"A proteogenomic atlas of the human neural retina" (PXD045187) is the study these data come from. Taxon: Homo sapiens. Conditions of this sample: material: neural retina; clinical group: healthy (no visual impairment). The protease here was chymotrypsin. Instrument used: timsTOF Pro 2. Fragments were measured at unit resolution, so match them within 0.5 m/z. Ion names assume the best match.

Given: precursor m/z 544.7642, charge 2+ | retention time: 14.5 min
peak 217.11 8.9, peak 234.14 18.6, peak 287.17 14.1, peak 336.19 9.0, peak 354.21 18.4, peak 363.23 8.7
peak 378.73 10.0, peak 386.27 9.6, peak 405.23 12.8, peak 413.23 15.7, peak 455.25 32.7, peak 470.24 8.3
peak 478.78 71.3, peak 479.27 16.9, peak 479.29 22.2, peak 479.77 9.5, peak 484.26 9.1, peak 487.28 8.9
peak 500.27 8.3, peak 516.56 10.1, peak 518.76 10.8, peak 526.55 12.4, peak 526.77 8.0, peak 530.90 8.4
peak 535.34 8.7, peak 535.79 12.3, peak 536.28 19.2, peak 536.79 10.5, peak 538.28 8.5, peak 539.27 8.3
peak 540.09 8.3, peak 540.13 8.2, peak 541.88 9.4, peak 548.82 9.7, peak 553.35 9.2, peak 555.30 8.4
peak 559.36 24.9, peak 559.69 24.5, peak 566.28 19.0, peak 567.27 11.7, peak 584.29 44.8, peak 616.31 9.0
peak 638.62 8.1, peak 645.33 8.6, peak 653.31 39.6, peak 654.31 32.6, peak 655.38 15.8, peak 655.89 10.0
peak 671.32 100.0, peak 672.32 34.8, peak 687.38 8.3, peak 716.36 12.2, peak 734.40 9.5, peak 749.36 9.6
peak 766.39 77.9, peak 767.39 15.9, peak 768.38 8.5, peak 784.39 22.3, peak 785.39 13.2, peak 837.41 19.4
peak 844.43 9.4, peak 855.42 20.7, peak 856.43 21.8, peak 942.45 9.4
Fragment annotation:
234.14 y2
354.21 b4
455.25 b5
584.29 b6
671.32 b7
784.39 b8
855.42 b9
217.11 y2-NH3
287.17 y3-H2O
487.28 y5-H2O
616.31 y6-H2O
336.19 b4-H2O
566.28 b6-H2O
653.31 b7-H2O
766.39 b8-H2O
837.41 b9-H2O
535.79 precursor-H2O++
672.32 b7 isotope
785.39 b8 isotope
Best match: NPAATESIATN [0.99]
PTMs: none
Calculated monoisotopic mass: 1087.5146 Da
Error: -0.7 ppm
Precursor neutral mass: 1087.514 Da
Peptide ends: one end was not made by the enzyme
Order not fixed by the main ion series: N1-A4, T10-N11